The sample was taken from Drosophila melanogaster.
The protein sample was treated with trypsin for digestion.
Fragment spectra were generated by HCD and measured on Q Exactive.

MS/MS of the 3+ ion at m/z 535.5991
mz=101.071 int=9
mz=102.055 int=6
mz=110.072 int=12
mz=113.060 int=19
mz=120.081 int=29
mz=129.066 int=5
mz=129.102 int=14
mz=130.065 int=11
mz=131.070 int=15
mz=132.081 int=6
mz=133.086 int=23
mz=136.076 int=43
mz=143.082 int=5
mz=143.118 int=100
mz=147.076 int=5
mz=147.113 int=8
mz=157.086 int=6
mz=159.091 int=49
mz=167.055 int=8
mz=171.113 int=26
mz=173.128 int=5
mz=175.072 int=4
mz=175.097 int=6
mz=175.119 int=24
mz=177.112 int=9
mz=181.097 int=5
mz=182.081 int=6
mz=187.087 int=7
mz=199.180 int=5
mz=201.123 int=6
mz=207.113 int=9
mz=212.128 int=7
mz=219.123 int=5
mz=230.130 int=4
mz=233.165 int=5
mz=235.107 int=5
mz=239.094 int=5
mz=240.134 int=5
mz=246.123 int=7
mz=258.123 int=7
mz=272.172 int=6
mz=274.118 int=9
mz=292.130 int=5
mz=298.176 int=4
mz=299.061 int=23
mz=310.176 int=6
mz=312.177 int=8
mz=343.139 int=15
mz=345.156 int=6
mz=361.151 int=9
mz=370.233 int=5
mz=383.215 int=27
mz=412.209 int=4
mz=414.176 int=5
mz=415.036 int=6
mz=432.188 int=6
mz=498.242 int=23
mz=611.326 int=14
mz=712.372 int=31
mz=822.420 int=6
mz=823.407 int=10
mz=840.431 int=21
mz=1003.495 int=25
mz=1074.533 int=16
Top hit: GLSSWAYQTLDAHR
Posterior probability: 99%
Could also be: none found
Modified residues: none
Calculated monoisotopic mass: 1603.7743 Da
Precursor error: +0.7 ppm
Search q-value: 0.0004
Precursor neutral mass: 1603.775 Da
Marked peaks:
- a2, 143.118
- immonium W, 159.091
- immonium Y, 136.076
- y6, 712.372
- y3, 383.215
- b2, 171.113
- y8, 1003.495
- y1, 175.119
- y4, 498.242
- y7, 840.431
- y9, 1074.533
- SSW-H2O internal, 343.139
- y5, 611.326
- immonium H, 110.072
- y7-NH3, 823.407
- immonium Q, 101.071
- SSW internal, 361.151
- SW internal, 274.118
- AY-CO internal, 207.113
- y2, 312.177
- WA internal, 258.123
- SW-CO internal, 246.123
- y7-H2O, 822.420
- LS internal, 201.123
- SWA internal, 345.156
- SSWA internal, 432.188
- b3-H2O, 240.134
- YQ internal, 292.130
- LS-CO internal, 173.128
- AY internal, 235.107
- SS-CO internal, 147.076
- y7-NH3++, 412.209
- WA-CO internal, 230.130
- SS internal, 175.072